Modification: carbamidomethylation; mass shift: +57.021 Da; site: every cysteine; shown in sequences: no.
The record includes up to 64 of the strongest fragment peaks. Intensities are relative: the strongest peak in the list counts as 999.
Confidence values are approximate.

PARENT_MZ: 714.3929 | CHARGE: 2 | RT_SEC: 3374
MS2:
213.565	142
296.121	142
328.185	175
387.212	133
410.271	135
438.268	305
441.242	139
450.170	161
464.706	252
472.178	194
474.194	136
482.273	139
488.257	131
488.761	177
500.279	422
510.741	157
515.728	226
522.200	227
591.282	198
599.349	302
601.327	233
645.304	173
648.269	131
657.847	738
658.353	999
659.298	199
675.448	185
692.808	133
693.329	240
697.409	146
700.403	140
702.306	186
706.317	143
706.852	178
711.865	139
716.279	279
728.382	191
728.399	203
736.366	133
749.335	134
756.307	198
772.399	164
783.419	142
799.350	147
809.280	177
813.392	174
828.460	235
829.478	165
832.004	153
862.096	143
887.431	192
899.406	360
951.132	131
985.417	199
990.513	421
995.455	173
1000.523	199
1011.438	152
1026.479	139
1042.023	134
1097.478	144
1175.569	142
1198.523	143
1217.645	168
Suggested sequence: LPGGLYVEVPLDR [confident]
PTMs: none
Formula: C66H106N16O19
Theoretical neutral mass: 1426.7820 Da
Matched intensity: 33%
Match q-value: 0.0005
Measured neutral mass: 1426.771 Da
What each peak is:
int. VEV 328.185
a5 410.271
b5 438.268
y4-H2O 482.273
y4 500.279
y5 599.349
b6 601.327
y12 2+ 657.847
y12 2+ isotope 658.353
b7 700.403
y6 728.399
y8 990.513
y11 1217.645

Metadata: The sample: organism: Macaca fascicularis; material: sperm. The digest was prepared with trypsin. Acquired on timsTOF Pro.